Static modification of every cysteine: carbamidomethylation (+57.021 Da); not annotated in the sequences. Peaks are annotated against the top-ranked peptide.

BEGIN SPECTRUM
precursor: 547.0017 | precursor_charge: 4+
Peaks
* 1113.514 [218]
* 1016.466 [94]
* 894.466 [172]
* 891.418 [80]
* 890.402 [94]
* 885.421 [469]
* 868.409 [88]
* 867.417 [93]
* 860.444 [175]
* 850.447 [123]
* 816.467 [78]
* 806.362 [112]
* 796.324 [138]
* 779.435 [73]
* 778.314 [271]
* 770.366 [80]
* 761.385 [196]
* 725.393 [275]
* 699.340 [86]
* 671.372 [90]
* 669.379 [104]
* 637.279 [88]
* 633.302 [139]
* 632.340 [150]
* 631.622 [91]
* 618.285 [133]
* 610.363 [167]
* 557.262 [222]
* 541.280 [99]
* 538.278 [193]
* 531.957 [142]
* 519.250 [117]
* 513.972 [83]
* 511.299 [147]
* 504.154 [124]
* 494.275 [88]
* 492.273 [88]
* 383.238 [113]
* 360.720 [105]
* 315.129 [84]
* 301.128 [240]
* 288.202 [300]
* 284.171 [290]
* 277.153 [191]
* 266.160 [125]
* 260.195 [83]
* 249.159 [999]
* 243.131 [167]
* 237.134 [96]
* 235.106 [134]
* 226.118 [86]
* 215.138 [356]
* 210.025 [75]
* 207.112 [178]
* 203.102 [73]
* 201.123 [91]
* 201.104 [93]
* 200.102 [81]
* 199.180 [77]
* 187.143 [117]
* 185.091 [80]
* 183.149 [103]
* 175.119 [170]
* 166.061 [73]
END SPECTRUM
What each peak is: 249.16 = a2; 266.16 = y2-H2O; 277.15 = b2; 284.17 = y2; 383.24 = y3; 494.28 = y4-NH3; 504.15 = int(PMCD); 511.30 = y4; 557.26 = y9++; 610.36 = y5; 637.28 = y10++; 725.39 = y6; 867.42 = y7-H2O; 868.41 = y7-NH3; 885.42 = y7; 890.40 = y14++; 1016.47 = y8; 1113.51 = y9
Call: YLETNKYCPMCDVQVHK - near certain, 99%
Mods: only the fixed ones
Chemical formula: C94H145N25O29S3
Bonds covered: 11 of 16
Protein's organism: Mus musculus

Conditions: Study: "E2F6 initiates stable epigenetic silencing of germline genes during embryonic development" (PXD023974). This one is from Mus musculus. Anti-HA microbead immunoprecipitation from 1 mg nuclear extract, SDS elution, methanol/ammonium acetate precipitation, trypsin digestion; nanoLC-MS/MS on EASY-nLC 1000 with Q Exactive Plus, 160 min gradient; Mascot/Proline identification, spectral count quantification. Mass spectrometer used: Q Exactive Plus.